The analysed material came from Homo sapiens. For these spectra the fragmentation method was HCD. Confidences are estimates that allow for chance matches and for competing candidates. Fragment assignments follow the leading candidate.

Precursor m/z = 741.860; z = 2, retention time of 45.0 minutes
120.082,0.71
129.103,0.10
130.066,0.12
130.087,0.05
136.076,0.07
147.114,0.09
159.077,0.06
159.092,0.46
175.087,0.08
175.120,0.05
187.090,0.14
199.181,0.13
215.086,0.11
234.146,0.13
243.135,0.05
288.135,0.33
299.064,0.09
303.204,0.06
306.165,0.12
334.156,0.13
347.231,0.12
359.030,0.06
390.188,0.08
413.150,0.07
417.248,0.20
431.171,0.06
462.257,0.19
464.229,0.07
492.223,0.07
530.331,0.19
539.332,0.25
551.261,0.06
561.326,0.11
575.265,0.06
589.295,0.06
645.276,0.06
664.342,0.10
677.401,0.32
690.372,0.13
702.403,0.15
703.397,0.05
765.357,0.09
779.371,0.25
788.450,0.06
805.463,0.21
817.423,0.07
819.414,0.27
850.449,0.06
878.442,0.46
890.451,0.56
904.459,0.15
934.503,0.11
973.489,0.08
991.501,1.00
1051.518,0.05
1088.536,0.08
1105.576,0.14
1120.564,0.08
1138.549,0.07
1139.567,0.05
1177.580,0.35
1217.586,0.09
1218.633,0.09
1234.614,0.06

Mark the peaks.
mz,ion
120.082,immonium F
129.103,y1-H2O
130.087,y1-NH3
147.114,y1
159.077,b2
159.092,immonium W
234.146,y2
288.135,b3-H2O
334.156,internal FW
347.231,y3
462.257,y4
464.229,a4
492.223,b4
561.326,y5
575.265,b5-H2O
589.295,y10²⁺
690.372,y6
819.414,y7
890.451,y8
973.489,y9-H2O
991.501,y9
1177.580,y10

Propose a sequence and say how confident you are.
1. ASFWTAEEVDLSK (almost certain, 99%)

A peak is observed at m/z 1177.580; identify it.
The ion at m/z 1177.580 is y10, corresponding to the last 10 residues (WTAEEVDLSK), charge 1+.

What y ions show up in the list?
y1, y2, y3, y4, y5, y6, y7, y8, y9 and y10.